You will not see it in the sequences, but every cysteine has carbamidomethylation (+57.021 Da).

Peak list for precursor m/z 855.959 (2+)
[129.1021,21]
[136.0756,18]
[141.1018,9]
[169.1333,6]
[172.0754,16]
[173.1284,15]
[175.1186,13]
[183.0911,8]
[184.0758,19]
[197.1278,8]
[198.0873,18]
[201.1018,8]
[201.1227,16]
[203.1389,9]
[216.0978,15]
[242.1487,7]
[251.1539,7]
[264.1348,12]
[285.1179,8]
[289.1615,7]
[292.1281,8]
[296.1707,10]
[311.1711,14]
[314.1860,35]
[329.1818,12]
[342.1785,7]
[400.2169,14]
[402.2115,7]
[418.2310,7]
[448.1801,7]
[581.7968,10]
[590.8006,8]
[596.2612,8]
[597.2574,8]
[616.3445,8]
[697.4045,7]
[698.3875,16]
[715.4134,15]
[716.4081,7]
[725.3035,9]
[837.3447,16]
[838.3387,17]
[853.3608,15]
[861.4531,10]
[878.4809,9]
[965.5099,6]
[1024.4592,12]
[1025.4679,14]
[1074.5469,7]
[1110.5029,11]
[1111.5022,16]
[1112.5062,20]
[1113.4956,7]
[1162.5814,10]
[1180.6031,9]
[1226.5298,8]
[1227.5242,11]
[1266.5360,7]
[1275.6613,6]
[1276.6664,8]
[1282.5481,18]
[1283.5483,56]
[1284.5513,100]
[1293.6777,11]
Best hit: QYKPVVYSNTIQSLA, confident
Modifications: none
Molecular formula: C78H123N19O24
Theoretical neutral mass: 1709.8988 Da
Share of listed intensity explained: 27%
Source protein: Guanine nucleotide-binding protein G(o) subunit alpha (Gnao1, P18872)
Protein positions: 68-82
Species: Mus musculus
Neutral mass: 1709.903 Da
Peptide ends: one end was not made by the enzyme
Fragment matches: imm(Y) 136.08 | y2 203.14 | a2 264.13 | b2 292.13 | NTI-H2O internal 311.17 | NTI internal 329.18 | y4-H2O 400.22 | b3-H2O 402.21 | y4 418.23 | b10-H2O²⁺ 581.80 | b10²⁺ 590.80 | b5 616.34 | b6-H2O 697.40 | b6-NH3 698.39 | b6 715.41 | b7-NH3 861.45 | b7 878.48 | b8 965.51 | b10-H2O 1162.58 | b10 1180.60 | b11-H2O 1275.66 | b11-NH3 1276.67 | b11 1293.68

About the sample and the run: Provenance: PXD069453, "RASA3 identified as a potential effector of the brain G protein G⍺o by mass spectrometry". Sample species: Mus musculus. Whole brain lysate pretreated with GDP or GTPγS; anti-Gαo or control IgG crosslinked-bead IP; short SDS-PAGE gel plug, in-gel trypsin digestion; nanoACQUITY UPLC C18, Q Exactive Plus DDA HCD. Conditions of this sample: material: whole brain lysate immunoprecipitate; treatment: anti-Gαo IP, GDP; dose: 100 µM nucleotide; extract: gel plug in-gel tryptic digest. The protease here was trypsin. Which instrument and fragmentation? Q Exactive Plus and HCD.